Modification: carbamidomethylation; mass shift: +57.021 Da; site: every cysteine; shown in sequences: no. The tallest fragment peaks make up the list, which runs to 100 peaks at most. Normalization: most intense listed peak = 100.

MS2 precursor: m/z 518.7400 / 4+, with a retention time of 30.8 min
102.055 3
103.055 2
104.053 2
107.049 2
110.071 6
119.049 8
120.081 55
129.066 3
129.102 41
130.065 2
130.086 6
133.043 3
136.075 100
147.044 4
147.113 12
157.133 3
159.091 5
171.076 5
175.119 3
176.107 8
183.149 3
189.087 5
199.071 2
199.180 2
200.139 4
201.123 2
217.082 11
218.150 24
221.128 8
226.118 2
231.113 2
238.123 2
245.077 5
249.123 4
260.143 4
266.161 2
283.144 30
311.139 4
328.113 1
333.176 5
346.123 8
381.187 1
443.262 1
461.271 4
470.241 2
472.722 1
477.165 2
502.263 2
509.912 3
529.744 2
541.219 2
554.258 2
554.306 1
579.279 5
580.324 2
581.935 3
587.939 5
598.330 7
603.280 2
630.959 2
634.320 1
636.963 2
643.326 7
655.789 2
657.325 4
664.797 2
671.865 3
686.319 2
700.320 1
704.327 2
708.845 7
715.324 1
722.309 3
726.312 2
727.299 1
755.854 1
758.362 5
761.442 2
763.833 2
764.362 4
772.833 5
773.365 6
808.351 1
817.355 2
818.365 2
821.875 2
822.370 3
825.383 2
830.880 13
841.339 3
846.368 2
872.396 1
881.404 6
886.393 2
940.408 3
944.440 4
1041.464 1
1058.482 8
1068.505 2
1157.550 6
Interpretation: YFTDEMKVNWCHKDAK [near certain, 99%]
Calculated monoisotopic mass: 2070.9292 Da
Precursor mass error: +0.8 ppm
Matched intensity: 81%
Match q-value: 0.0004
From protein: Myomesin-2 (MYOM2, P54296)
Location: 1255-1270
Organism: Homo sapiens
Stretches of unproven order: none
Identified fragments: E immonium at 102.055, M immonium at 104.053, H immonium at 110.071, F immonium at 120.081, y(1)-H2O at 129.102, y(1)-NH3 at 130.086, C(cam) immonium at 133.043, Y immonium at 136.075, y(1) at 147.113, W immonium at 159.091, int(TD-CO) at 189.087, int(TD-H2O) at 199.071, y(2)-H2O at 200.139, y(2)-NH3 at 201.123, int(TD) at 217.082, y(2) at 218.150, int(FT-CO) at 221.128, int(FT-H2O) at 231.113, int(DE) at 245.077, int(FT) at 249.123, int(MK) at 260.143, int(HK) at 266.161, a(2) at 283.144, b(2) at 311.139, int(TDE-H2O) at 328.113, y(3) at 333.176, int(TDE) at 346.123, int(HKD) at 381.187, y(4)-H2O at 443.262, y(4) at 461.271, y(7)^2 at 472.722, int(TDEM) at 477.165, y(8)^2 at 529.744, int(CHKD) at 541.219, y(13)^3 at 554.258, y(9)^2 at 579.279, y(5)-H2O at 580.324, y(14)^3 at 587.939, y(5) at 598.330, y(10)-H2O^2 at 634.320, y(15)^3 at 636.963, y(10)^2 at 643.326, y(11)^2 at 708.845, y(6) at 758.362, y(12)-H2O^2 at 764.362, y(12)^2 at 773.365, y(13)-H2O^2 at 821.875, y(13)-NH3^2 at 822.370, y(13)^2 at 830.880, y(14)-H2O^2 at 872.396, y(14)^2 at 881.404, y(7) at 944.440, y(8)-NH3 at 1041.464, y(8) at 1058.482, y(9) at 1157.550

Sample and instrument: In terms of species, the sample is from Homo sapiens. Sample conditions: material: right atrium biopsy; clinical group: mitral valve regurgitation; fraction: 11. Proteolysis was carried out with trypsin. Precursors were fragmented using HCD; instrument: Q Exactive.